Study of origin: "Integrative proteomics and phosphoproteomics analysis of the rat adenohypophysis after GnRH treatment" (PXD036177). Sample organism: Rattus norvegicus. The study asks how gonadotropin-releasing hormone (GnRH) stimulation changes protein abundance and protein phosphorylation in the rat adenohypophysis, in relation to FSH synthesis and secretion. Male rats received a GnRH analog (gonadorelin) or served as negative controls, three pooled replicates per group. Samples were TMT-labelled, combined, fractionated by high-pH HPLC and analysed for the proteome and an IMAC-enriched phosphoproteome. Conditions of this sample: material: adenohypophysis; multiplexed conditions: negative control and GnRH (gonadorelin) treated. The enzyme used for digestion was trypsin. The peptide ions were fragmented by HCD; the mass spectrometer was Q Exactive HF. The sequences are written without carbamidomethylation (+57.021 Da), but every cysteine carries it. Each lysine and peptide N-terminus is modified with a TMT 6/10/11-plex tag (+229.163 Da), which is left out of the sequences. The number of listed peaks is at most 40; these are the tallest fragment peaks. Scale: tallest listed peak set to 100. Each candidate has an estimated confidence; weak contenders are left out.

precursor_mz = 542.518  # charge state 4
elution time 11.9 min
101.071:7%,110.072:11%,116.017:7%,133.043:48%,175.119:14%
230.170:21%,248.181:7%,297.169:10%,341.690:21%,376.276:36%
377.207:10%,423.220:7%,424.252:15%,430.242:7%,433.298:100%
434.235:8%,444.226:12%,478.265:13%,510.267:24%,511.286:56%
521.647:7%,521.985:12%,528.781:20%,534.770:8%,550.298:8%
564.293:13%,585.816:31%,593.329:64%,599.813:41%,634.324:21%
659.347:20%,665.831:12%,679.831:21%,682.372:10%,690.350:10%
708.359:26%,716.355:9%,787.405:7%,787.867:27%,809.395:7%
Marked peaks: imm. H at 110.072 | imm. C(cam) at 133.043 | intact tag at 230.170 | y3 2+ at 297.169 | y1 at 376.276 | b2 at 424.252 | y2 at 433.298 | b6 2+ at 434.235 | b8 2+ at 564.293 | y3 at 593.329 | b9 2+ at 599.813 | b10 2+ at 679.831 | y4-H2O at 690.350 | y4 at 708.359 | b12 2+ at 787.867 | y5 at 809.395
Proposed peptide: GHTGERPYACTDCGK 0.99
Explained intensity: 56%; Residues the ladder does not order: G1-H2, T3-R6, P7-Y8